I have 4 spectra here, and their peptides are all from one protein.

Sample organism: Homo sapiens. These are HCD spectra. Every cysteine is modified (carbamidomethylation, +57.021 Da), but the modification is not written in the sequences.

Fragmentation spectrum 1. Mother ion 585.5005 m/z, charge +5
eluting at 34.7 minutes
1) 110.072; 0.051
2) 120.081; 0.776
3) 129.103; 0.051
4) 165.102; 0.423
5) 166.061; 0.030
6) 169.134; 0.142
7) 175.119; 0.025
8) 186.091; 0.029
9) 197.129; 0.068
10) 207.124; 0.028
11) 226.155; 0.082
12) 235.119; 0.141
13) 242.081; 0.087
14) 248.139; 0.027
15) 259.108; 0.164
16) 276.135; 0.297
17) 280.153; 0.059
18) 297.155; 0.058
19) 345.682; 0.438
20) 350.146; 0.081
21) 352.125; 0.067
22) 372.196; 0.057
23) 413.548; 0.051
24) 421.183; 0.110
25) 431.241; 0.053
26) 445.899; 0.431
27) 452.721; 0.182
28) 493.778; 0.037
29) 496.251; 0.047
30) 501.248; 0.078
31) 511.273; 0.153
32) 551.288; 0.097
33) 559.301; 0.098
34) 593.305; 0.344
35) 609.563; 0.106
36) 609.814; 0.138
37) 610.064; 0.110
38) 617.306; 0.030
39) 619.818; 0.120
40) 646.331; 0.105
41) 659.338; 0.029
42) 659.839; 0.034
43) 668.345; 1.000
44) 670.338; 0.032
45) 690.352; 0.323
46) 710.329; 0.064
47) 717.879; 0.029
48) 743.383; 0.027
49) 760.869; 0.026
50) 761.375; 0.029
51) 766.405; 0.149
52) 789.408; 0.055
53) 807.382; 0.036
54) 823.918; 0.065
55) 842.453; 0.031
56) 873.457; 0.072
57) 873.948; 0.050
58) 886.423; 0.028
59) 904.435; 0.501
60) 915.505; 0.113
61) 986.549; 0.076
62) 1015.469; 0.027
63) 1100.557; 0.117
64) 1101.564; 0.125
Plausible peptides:
#1 GRFQPPHVQMVDPVPHDAPKPPGYTR 0.99
Identified fragments:
1) 110.072; 0.051 [H immonium]
2) 120.081; 0.776 [F immonium]
3) 129.103; 0.051 [?]
4) 165.102; 0.423 [?]
5) 166.061; 0.030 [?]
6) 169.134; 0.142 [int. PV-CO]
7) 175.119; 0.025 [y1]
8) 186.091; 0.029 [?]
9) 197.129; 0.068 [int. PV]
10) 207.124; 0.028 [int. PH-CO]
11) 226.155; 0.082 [int. PK]
12) 235.119; 0.141 [int. PH]
13) 242.081; 0.087 [?]
14) 248.139; 0.027 [int. FQ-CO]
15) 259.108; 0.164 [?]
16) 276.135; 0.297 [int. FQ]
17) 280.153; 0.059 [?]
18) 297.155; 0.058 [y5²⁺]
19) 345.682; 0.438 [y6²⁺]
20) 350.146; 0.081 [int. PHD]
21) 352.125; 0.067 [?]
22) 372.196; 0.057 [?]
23) 413.548; 0.051 [y11³⁺]
24) 421.183; 0.110 [int. PHDA]
25) 431.241; 0.053 [int. PPHV]
26) 445.899; 0.431 [y12³⁺]
27) 452.721; 0.182 [?]
28) 493.778; 0.037 [y9²⁺]
29) 496.251; 0.047 [y4]
30) 501.248; 0.078 [?]
31) 511.273; 0.153 [y14³⁺]
32) 551.288; 0.097 [y10²⁺]
33) 559.301; 0.098 [int. PPHVQ]
34) 593.305; 0.344 [y5]
35) 609.563; 0.106 [?]
36) 609.814; 0.138 [?]
37) 610.064; 0.110 [?]
38) 617.306; 0.030 [int. PVPHDA]
39) 619.818; 0.120 [y11²⁺]
40) 646.331; 0.105 [int. PHDAPK]
41) 659.338; 0.029 [y12-H2O²⁺]
42) 659.839; 0.034 [y12-H2O²⁺+i]
43) 668.345; 1.000 [y12²⁺]
44) 670.338; 0.032 [b18³⁺]
45) 690.352; 0.323 [y6]
46) 710.329; 0.064 [?]
47) 717.879; 0.029 [y13²⁺]
48) 743.383; 0.027 [?]
49) 760.869; 0.026 [?]
50) 761.375; 0.029 [?]
51) 766.405; 0.149 [y14²⁺]
52) 789.408; 0.055 [?]
53) 807.382; 0.036 [?]
54) 823.918; 0.065 [y15²⁺]
55) 842.453; 0.031 [?]
56) 873.457; 0.072 [y16²⁺]
57) 873.948; 0.050 [?]
58) 886.423; 0.028 [?]
59) 904.435; 0.501 [?]
60) 915.505; 0.113 [y8]
61) 986.549; 0.076 [y9]
62) 1015.469; 0.027 [?]
63) 1100.557; 0.117 [?]
64) 1101.564; 0.125 [y10]

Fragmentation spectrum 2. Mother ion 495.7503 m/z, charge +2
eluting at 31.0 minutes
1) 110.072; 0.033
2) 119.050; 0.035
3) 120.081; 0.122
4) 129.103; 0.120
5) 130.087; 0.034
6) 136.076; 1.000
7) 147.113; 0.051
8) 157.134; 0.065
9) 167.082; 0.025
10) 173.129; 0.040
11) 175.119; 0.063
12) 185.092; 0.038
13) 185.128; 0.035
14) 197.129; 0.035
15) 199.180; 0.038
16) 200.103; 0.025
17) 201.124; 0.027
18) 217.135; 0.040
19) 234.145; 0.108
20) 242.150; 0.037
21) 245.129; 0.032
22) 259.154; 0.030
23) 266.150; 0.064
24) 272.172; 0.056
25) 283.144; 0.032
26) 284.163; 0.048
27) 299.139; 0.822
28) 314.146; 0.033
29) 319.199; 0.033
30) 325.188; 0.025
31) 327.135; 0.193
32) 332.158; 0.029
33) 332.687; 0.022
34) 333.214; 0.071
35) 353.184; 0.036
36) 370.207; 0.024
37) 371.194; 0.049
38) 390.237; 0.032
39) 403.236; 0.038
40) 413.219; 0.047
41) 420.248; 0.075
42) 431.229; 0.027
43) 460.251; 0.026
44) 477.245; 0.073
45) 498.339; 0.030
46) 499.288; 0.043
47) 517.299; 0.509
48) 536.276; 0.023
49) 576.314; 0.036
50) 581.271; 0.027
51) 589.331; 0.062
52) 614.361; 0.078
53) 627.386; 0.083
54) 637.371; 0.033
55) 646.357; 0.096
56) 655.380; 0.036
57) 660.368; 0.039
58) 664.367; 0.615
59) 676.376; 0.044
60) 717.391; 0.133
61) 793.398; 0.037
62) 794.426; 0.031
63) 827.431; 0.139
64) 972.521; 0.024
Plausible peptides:
#1 YYFPSVSK 0.99
Identified fragments:
1) 110.072; 0.033 [?]
2) 119.050; 0.035 [?]
3) 120.081; 0.122 [F immonium]
4) 129.103; 0.120 [y1-H2O]
5) 130.087; 0.034 [y1-NH3]
6) 136.076; 1.000 [Y immonium]
7) 147.113; 0.051 [y1]
8) 157.134; 0.065 [?]
9) 167.082; 0.025 [int. PS-H2O]
10) 173.129; 0.040 [?]
11) 175.119; 0.063 [?]
12) 185.092; 0.038 [int. PS]
13) 185.128; 0.035 [?]
14) 197.129; 0.035 [?]
15) 199.180; 0.038 [?]
16) 200.103; 0.025 [?]
17) 201.124; 0.027 [?]
18) 217.135; 0.040 [int. FP-CO]
19) 234.145; 0.108 [y2]
20) 242.150; 0.037 [?]
21) 245.129; 0.032 [int. FP]
22) 259.154; 0.030 [y5²⁺]
23) 266.150; 0.064 [int. PSV-H2O]
24) 272.172; 0.056 [?]
25) 283.144; 0.032 [?]
26) 284.163; 0.048 [int. PSV]
27) 299.139; 0.822 [a2]
28) 314.146; 0.033 [?]
29) 319.199; 0.033 [?]
30) 325.188; 0.025 [?]
31) 327.135; 0.193 [b2]
32) 332.158; 0.029 [int. FPS]
33) 332.687; 0.022 [y6²⁺]
34) 333.214; 0.071 [y3]
35) 353.184; 0.036 [?]
36) 370.207; 0.024 [?]
37) 371.194; 0.049 [int. PSVS]
38) 390.237; 0.032 [?]
39) 403.236; 0.038 [?]
40) 413.219; 0.047 [?]
41) 420.248; 0.075 [y4]
42) 431.229; 0.027 [int. FPSV]
43) 460.251; 0.026 [?]
44) 477.245; 0.073 [?]
45) 498.339; 0.030 [?]
46) 499.288; 0.043 [y5-H2O]
47) 517.299; 0.509 [y5]
48) 536.276; 0.023 [?]
49) 576.314; 0.036 [?]
50) 581.271; 0.027 [?]
51) 589.331; 0.062 [?]
52) 614.361; 0.078 [?]
53) 627.386; 0.083 [?]
54) 637.371; 0.033 [?]
55) 646.357; 0.096 [y6-H2O]
56) 655.380; 0.036 [?]
57) 660.368; 0.039 [?]
58) 664.367; 0.615 [y6]
59) 676.376; 0.044 [?]
60) 717.391; 0.133 [?]
61) 793.398; 0.037 [?]
62) 794.426; 0.031 [?]
63) 827.431; 0.139 [y7]
64) 972.521; 0.024 [?]

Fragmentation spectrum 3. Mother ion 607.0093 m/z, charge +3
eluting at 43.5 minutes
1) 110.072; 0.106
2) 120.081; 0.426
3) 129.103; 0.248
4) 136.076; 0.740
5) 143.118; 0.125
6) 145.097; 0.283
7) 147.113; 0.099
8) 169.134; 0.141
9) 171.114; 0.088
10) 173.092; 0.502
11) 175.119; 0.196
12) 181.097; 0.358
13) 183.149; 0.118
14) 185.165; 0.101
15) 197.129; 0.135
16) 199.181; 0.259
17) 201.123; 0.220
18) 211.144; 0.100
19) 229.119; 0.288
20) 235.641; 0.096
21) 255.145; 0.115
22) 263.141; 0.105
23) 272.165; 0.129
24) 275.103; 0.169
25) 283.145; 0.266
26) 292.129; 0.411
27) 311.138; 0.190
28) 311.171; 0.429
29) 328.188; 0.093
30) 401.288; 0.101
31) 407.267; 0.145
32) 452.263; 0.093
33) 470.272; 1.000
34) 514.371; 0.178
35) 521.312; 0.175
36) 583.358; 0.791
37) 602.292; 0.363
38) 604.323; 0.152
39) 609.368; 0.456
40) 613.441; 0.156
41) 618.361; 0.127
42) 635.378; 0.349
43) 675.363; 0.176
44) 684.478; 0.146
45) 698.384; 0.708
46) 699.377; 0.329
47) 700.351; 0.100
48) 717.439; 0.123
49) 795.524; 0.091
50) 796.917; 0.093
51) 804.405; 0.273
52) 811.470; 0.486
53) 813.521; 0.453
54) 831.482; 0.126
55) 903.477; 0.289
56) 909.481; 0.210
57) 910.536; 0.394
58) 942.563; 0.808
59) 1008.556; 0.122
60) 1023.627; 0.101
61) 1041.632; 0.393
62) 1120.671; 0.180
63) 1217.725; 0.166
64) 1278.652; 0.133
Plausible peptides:
#1 YQPVNPPIVIDLPTPR 0.99
Identified fragments:
1) 110.072; 0.106 [?]
2) 120.081; 0.426 [?]
3) 129.103; 0.248 [?]
4) 136.076; 0.740 [Y immonium]
5) 143.118; 0.125 [?]
6) 145.097; 0.283 [?]
7) 147.113; 0.099 [?]
8) 169.134; 0.141 [int. PV-CO]
9) 171.114; 0.088 [?]
10) 173.092; 0.502 [?]
11) 175.119; 0.196 [y1]
12) 181.097; 0.358 [?]
13) 183.149; 0.118 [int. PI-CO]
14) 185.165; 0.101 [?]
15) 197.129; 0.135 [int. PV]
16) 199.181; 0.259 [?]
17) 201.123; 0.220 [int. ID-CO]
18) 211.144; 0.100 [int. PI]
19) 229.119; 0.288 [int. ID]
20) 235.641; 0.096 [y4²⁺]
21) 255.145; 0.115 [y2-NH3]
22) 263.141; 0.105 [?]
23) 272.165; 0.129 [?]
24) 275.103; 0.169 [b2-NH3]
25) 283.145; 0.266 [?]
26) 292.129; 0.411 [b2]
27) 311.138; 0.190 [?]
28) 311.171; 0.429 [int. PVN]
29) 328.188; 0.093 [int. VID]
30) 401.288; 0.101 [?]
31) 407.267; 0.145 [int. PPIV]
32) 452.263; 0.093 [y4-H2O]
33) 470.272; 1.000 [y4]
34) 514.371; 0.178 [?]
35) 521.312; 0.175 [?]
36) 583.358; 0.791 [y5]
37) 602.292; 0.363 [b5]
38) 604.323; 0.152 [?]
39) 609.368; 0.456 [y11²⁺]
40) 613.441; 0.156 [?]
41) 618.361; 0.127 [int. PVNPPI]
42) 635.378; 0.349 [int. PPIVID]
43) 675.363; 0.176 [?]
44) 684.478; 0.146 [?]
45) 698.384; 0.708 [y6]
46) 699.377; 0.329 [?]
47) 700.351; 0.100 [?]
48) 717.439; 0.123 [?]
49) 795.524; 0.091 [?]
50) 796.917; 0.093 [?]
51) 804.405; 0.273 [?]
52) 811.470; 0.486 [y7]
53) 813.521; 0.453 [?]
54) 831.482; 0.126 [?]
55) 903.477; 0.289 [?]
56) 909.481; 0.210 [b8]
57) 910.536; 0.394 [y8]
58) 942.563; 0.808 [?]
59) 1008.556; 0.122 [b9]
60) 1023.627; 0.101 [y9]
61) 1041.632; 0.393 [?]
62) 1120.671; 0.180 [y10]
63) 1217.725; 0.166 [y11]
64) 1278.652; 0.133 [?]

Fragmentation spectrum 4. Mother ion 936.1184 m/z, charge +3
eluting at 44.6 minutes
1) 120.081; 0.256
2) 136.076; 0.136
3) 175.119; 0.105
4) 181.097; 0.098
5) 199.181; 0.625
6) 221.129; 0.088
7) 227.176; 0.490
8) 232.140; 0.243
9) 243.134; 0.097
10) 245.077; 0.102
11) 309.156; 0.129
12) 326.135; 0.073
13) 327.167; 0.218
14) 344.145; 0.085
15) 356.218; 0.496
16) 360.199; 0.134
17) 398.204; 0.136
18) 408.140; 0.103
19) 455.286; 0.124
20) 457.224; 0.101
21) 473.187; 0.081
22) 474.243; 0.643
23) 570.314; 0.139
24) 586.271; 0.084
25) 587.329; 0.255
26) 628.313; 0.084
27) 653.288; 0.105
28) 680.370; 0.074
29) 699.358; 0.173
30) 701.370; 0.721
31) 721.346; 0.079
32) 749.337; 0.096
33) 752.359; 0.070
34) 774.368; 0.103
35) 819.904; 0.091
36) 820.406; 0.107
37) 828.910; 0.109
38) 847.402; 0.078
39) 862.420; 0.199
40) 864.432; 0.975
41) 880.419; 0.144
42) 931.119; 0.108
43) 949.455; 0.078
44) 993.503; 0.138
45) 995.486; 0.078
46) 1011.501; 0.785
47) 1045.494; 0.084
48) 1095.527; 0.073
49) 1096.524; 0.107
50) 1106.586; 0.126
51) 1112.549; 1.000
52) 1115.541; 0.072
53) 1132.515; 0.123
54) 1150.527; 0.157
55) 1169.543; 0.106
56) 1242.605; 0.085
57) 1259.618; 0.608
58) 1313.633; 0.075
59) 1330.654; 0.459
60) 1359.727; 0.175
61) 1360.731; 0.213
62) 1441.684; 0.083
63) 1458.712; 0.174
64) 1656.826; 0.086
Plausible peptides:
#1 IIEVDEYSSNPTQAFTFYNINQGR 0.99
Identified fragments:
1) 120.081; 0.256 [F immonium]
2) 136.076; 0.136 [Y immonium]
3) 175.119; 0.105 [y1]
4) 181.097; 0.098 [?]
5) 199.181; 0.625 [a2]
6) 221.129; 0.088 [?]
7) 227.176; 0.490 [b2]
8) 232.140; 0.243 [y2]
9) 243.134; 0.097 [int. IE]
10) 245.077; 0.102 [int. DE]
11) 309.156; 0.129 [int. PTQ-H2O]
12) 326.135; 0.073 [int. EVD-H2O]
13) 327.167; 0.218 [int. PTQ]
14) 344.145; 0.085 [int. EVD]
15) 356.218; 0.496 [b3]
16) 360.199; 0.134 [y3]
17) 398.204; 0.136 [int. PTQA]
18) 408.140; 0.103 [int. DEY]
19) 455.286; 0.124 [b4]
20) 457.224; 0.101 [?]
21) 473.187; 0.081 [int. EVDE]
22) 474.243; 0.643 [y4]
23) 570.314; 0.139 [b5]
24) 586.271; 0.084 [?]
25) 587.329; 0.255 [y5]
26) 628.313; 0.084 [?]
27) 653.288; 0.105 [?]
28) 680.370; 0.074 [?]
29) 699.358; 0.173 [b6]
30) 701.370; 0.721 [y6]
31) 721.346; 0.079 [y12-NH3²⁺]
32) 749.337; 0.096 [?]
33) 752.359; 0.070 [?]
34) 774.368; 0.103 [?]
35) 819.904; 0.091 [y14-H2O²⁺]
36) 820.406; 0.107 [y14-H2O²⁺+i]
37) 828.910; 0.109 [y14²⁺]
38) 847.402; 0.078 [y7-NH3]
39) 862.420; 0.199 [b7]
40) 864.432; 0.975 [y7]
41) 880.419; 0.144 [?]
42) 931.119; 0.108 [?]
43) 949.455; 0.078 [b8]
44) 993.503; 0.138 [?]
45) 995.486; 0.078 [?]
46) 1011.501; 0.785 [y8]
47) 1045.494; 0.084 [y18-H2O²⁺]
48) 1095.527; 0.073 [y9-NH3]
49) 1096.524; 0.107 [?]
50) 1106.586; 0.126 [?]
51) 1112.549; 1.000 [y9]
52) 1115.541; 0.072 [?]
53) 1132.515; 0.123 [b10-H2O]
54) 1150.527; 0.157 [b10]
55) 1169.543; 0.106 [?]
56) 1242.605; 0.085 [?]
57) 1259.618; 0.608 [y10]
58) 1313.633; 0.075 [y11-NH3]
59) 1330.654; 0.459 [y11]
60) 1359.727; 0.175 [?]
61) 1360.731; 0.213 [?]
62) 1441.684; 0.083 [y12-NH3]
63) 1458.712; 0.174 [y12]
64) 1656.826; 0.086 [y14]

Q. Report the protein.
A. Metallophosphoesterase domain-containing protein 1 (MPPED1, O15442).

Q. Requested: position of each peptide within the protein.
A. IIEVDEYSSNPTQAFTFYNINQGR (44-67), GRFQPPHVQMVDPVPHDAPKPPGYTR (66-91), YYFPSVSK (168-175), YQPVNPPIVIDLPTPR (309-324).

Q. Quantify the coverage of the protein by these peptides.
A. Coverage 22% (72/326 residues).